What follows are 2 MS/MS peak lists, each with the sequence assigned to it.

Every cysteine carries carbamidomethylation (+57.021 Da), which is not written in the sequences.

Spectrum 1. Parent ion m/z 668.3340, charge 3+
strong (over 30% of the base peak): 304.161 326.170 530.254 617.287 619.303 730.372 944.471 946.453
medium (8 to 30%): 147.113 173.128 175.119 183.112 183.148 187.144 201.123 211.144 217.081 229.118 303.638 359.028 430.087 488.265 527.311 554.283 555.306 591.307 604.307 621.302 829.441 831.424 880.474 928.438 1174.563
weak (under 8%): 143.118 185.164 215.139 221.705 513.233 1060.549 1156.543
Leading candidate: RM(ox)LAMPIDLDTLSPEER (strong)
Share of listed intensity explained: 86%
Bond coverage: 11 of 16
Peak identities: y1 at 175.119; y2 at 304.161; y4 at 530.254; y5 at 617.287; y6 at 730.372; y7 at 831.424; y8 at 946.453; y10 at 1174.563; b4 at 488.265; b5 at 619.303; b7 at 829.441; b8 at 944.471; y4-17 at 513.233; y8-18 at 928.438; y10-18 at 1156.543; b5-64 at 555.306; b8-64 at 880.474; a5 at 591.307; int(LS-28) at 173.128; int(LS-18) at 183.112; int(PI-28) at 183.148; int(TL-28) at 187.144; int(LS) at 201.123; int(PI) at 211.144; int(TL) at 215.139; int(DT) at 217.081; int(ID) at 229.118; int(PID) at 326.170; int(PIDLD) at 554.283

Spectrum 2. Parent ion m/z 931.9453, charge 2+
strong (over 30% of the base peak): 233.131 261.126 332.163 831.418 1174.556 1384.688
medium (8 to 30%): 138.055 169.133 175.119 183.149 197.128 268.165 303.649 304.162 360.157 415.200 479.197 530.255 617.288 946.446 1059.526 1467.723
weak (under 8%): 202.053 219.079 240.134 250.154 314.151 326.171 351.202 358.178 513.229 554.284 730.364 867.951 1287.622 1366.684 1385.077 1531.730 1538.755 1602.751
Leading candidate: M(ox)LAM(ox)PIDLDTLSPEER (very strong)
Share of listed intensity explained: 86%
Bond coverage: 12 of 15
Peak identities: y1 at 175.119; y2 at 304.162; y4 at 530.255; y5 at 617.288; y6 at 730.364; y7 at 831.418; y8 at 946.446; y9 at 1059.526; y10 at 1174.556; y12 at 1384.688; y13 at 1531.730; y14 at 1602.751; b2 at 261.126; b3 at 332.163; b4 at 479.197; y4-17 at 513.229; y12-18 at 1366.684; y13-64 at 1467.723; y14-64 at 1538.755; b2-64 at 197.128; b3-64 at 268.165; b3-18 at 314.151; b4-64 at 415.200; a2 at 233.131; int(AM(ox)) at 219.079; int(PID) at 326.171; int(M(ox)PI) at 358.178; int(PIDLD) at 554.284

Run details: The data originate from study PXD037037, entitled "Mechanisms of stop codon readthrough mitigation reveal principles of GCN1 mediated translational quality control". Organisms in this study: Caenorhabditis elegans and Homo sapiens. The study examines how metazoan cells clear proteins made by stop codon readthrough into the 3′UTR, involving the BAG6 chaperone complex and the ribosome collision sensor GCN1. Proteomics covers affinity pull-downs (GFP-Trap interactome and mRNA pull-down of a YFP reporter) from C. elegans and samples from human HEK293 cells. Enzymatic digestion was performed using trypsin. Setup: Q Exactive HF, HCD.